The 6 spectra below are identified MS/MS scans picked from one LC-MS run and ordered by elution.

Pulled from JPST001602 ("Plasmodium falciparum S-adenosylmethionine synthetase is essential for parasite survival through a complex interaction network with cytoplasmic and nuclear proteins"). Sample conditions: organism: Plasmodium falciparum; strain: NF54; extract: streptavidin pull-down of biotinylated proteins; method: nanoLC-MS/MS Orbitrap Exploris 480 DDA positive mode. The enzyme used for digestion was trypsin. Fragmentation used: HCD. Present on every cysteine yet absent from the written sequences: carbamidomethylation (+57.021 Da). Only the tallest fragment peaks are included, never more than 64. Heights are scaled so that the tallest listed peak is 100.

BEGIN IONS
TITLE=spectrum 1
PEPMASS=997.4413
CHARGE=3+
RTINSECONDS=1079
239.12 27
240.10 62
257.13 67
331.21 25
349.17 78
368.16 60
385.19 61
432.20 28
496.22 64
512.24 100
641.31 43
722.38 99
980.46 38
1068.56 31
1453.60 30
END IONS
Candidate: QQQQQQQQQQQQNDDEEEPIYSDK, probability 90%
Elemental formula: C120H184N38O52
Calculated mass: 2989.2922 Da
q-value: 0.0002
Order not shown by the fragments: N13-E16, P19-I20, S22-K24
Assigned peaks: 239.12 is b2-H2O+, 240.10 is b2-NH3+, 257.13 is b2+, 349.17 is y3+, 368.16 is b3-NH3+, 385.19 is b3+, 496.22 is b4-NH3+, 512.24 is y4+, 722.38 is y6+, 980.46 is y8+, 1453.60 is y12+

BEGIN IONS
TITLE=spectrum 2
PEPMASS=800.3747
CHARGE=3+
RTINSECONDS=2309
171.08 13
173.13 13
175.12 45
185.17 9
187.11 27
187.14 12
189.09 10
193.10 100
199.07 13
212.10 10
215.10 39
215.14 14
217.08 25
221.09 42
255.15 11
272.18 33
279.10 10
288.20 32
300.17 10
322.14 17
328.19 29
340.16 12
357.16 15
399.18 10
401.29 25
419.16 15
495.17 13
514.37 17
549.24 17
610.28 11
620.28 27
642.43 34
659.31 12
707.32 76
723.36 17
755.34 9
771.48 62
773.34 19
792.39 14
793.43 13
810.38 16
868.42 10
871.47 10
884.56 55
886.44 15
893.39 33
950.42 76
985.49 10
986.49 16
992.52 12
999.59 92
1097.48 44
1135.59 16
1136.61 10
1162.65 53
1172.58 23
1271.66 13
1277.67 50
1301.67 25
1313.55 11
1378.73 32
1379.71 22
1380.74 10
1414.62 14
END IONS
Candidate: ITDSPCVLVTSEFGWSANMER, probability 99%
Elemental formula: C103H159N27O35S2
Calculated mass: 2398.0933 Da
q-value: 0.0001
Order not shown by the fragments: I1-T2, D3-V7, S11-E12, N18-E20
Assigned peaks: 175.12 is y1+, 187.14 is a2+, 215.14 is b2+, 357.16 is int(PCV), 399.18 is b4-H2O+, 549.24 is y4+, 620.28 is y5+, 707.32 is y6+, 755.34 is b7-H2O+, 773.34 is b7+, 868.42 is b8-H2O+, 886.44 is b8+, 893.39 is y7+, 950.42 is y8+, 985.49 is b9+, 1097.48 is y9+, 1313.55 is y11+, 1414.62 is y12+

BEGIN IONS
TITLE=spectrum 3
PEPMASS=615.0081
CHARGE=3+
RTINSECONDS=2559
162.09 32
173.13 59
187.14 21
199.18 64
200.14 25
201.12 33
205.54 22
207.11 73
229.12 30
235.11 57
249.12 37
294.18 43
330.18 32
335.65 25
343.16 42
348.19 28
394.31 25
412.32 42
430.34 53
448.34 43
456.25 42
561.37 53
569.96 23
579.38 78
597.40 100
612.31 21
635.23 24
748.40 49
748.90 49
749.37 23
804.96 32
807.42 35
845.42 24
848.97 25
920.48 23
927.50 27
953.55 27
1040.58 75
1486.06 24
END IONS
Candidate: FSILDNIIDKNYIFK, probability 90%
Elemental formula: C88H135N19O24
Calculated mass: 1841.9927 Da
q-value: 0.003
Order not shown by the fragments: F1-S2, L4-I7, D9-I13
Assigned peaks: 207.11 is a2+, 235.11 is b2+, 294.18 is y2+, 330.18 is b3-H2O+, 343.16 is int(LDN), 348.19 is b3+, 456.25 is int(ILDN), 748.40 is y12++, 748.90 is y12++ M+1, 804.96 is y13++, 848.97 is b14++, 927.50 is y7+, 1040.58 is y8+

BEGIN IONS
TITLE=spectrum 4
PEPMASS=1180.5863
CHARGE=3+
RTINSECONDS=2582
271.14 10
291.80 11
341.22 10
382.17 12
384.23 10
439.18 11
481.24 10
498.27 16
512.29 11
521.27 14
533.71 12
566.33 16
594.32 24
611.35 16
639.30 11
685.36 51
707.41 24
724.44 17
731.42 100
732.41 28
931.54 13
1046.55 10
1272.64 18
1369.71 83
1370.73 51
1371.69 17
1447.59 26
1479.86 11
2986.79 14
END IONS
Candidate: GNVQVIIPYLTQSYNDSYDPPEDSIPLCTLK, probability 90%
Elemental formula: C158H243N37O53S
Calculated mass: 3538.7178 Da
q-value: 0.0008
Order not shown by the fragments: G1-V3, Q4-V5, P8-D19, P21-E22, S24-I25, P26-L27, C28-K31
Assigned peaks: 271.14 is b3+, 341.22 is int(QVI), 382.17 is b4-NH3+, 439.18 is int(DPPE), 481.24 is b5-NH3+, 498.27 is b5+, 521.27 is y4+, 594.32 is b6-NH3+, 611.35 is b6+, 639.30 is int(PPEDSI), 685.36 is y12++, 707.41 is b7-NH3+, 724.44 is b7+, 731.42 is y6+, 931.54 is y8+, 1046.55 is y9+, 1272.64 is y11+, 1369.71 is y12+

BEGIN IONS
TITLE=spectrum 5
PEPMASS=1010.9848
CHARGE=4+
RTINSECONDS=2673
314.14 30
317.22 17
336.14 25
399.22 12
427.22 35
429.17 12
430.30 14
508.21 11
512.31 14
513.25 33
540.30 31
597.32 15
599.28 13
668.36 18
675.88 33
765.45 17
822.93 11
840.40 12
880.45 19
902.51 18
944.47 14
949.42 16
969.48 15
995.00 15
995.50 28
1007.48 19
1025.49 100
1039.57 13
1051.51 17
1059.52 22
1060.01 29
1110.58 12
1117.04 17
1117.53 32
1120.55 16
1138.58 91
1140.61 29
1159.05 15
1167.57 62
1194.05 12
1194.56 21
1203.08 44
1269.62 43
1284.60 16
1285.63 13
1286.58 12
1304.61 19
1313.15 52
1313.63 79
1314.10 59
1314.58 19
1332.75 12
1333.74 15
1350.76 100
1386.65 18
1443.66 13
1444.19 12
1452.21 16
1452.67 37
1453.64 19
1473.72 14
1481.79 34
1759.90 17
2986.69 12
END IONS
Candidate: SPELIGAGDQGIMFGYATDETENYMPLTHHYATLLGK, probability 99%
Elemental formula: C180H270N44O58S2
Calculated mass: 4039.8972 Da
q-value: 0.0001
Order not shown by the fragments: S1-E3, G8-D9, Q10-G11, F14-G15, E22-N23, P26-L27, Y31-T33, L35-K37
Assigned peaks: 314.14 is b3+, 317.22 is y3+, 336.14 is int(MFG), 399.22 is a4+, 427.22 is b4+, 430.30 is y4+, 512.31 is a5+, 540.30 is b5+, 597.32 is b6+, 668.36 is b7+, 675.88 is y12++, 765.45 is y7+, 822.93 is y14++, 840.40 is b9+, 902.51 is y8+, 944.47 is y16++, 995.00 is y17++, 995.50 is y17++ M+1, 1007.48 is b11-H2O+, 1025.49 is b11+, 1039.57 is y9+, 1059.52 is y18++, 1110.58 is a12+, 1117.04 is y19++, 1117.53 is y19++ M+1, 1120.55 is b12-H2O+, 1138.58 is b12+, 1140.61 is y10+, 1159.05 is y20-NH3++, 1167.57 is y20++, 1194.05 is y21-H2O++, 1194.56 is y21-NH3++, 1203.08 is y21++, 1269.62 is b13+, 1284.60 is y22++, 1304.61 is y23-NH3++, 1332.75 is y12-H2O+, 1333.74 is y12-NH3+, 1350.76 is y12+, 1386.65 is y24++, 1443.66 is y25-NH3++, 1473.72 is b15+, 1481.79 is y13+

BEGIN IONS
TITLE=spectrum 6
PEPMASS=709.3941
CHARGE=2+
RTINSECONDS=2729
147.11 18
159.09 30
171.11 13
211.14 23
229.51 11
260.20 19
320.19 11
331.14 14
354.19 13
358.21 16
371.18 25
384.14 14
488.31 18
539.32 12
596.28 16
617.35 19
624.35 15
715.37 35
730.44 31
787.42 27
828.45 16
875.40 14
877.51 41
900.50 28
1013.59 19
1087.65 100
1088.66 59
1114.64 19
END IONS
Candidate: GICPLFLEDILK, probability 99%
Elemental formula: C66H108N14O18S
Calculated mass: 1416.7687 Da
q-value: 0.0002
Order not shown by the fragments: G1-I2, P4-L5, D9-I10
Assigned peaks: 147.11 is y1+, 171.11 is b2+, 211.14 is int(PL), 260.20 is y2+, 331.14 is b3+, 371.18 is int(ICP), 488.31 is y4+, 617.35 is y5+, 715.37 is int(PLFLED), 730.44 is y6+, 877.51 is y7+, 1087.65 is y9+
Apparently also in the isolation window: VGLSGMAIADVTLLSGFHALR, charge 3, m/z 710.06; its peaks: 787.42 is y7+, 900.50 is y8+, 1013.59 is y9+, 1114.64 is y10+